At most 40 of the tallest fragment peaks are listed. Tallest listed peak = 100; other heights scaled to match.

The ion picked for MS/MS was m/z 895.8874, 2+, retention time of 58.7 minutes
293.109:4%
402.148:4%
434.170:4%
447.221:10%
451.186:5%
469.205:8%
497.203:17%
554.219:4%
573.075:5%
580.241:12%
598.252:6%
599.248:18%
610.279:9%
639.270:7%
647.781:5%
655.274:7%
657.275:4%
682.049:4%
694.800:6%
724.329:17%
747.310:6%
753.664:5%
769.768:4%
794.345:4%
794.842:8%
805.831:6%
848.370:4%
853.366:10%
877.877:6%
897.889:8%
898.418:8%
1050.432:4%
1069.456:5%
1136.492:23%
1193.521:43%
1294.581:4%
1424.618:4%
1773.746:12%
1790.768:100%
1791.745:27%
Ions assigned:
  447.221 y4
  469.205 a4
  497.203 b4
  580.241 b5-H2O
  598.252 b5
  610.279 y5
  639.270 y11-NH3^2
  647.781 y11^2
  655.274 b6
  724.329 y6
  853.366 y7
  1136.492 y9
  1193.521 y10
  1294.581 y11
  1790.768 precursor
Match: FGYETGPWENYDANK
Confidence: 99%
Molecular formula: C82H107N19O27
Monoisotopic mass: 1789.7584 Da
Mass error: +1.0 ppm
Share of listed intensity explained: 62%
Bonds covered: 7 of 14
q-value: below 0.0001

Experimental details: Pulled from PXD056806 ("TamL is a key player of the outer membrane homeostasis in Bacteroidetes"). The sample analysed here came from Flavobacterium johnsoniae. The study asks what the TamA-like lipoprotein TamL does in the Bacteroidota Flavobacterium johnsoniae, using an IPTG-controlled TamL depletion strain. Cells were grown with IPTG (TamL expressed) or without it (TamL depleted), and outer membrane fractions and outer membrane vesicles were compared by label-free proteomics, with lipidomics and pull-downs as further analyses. Cleavage enzyme: trypsin. Instrument: timsTOF Pro.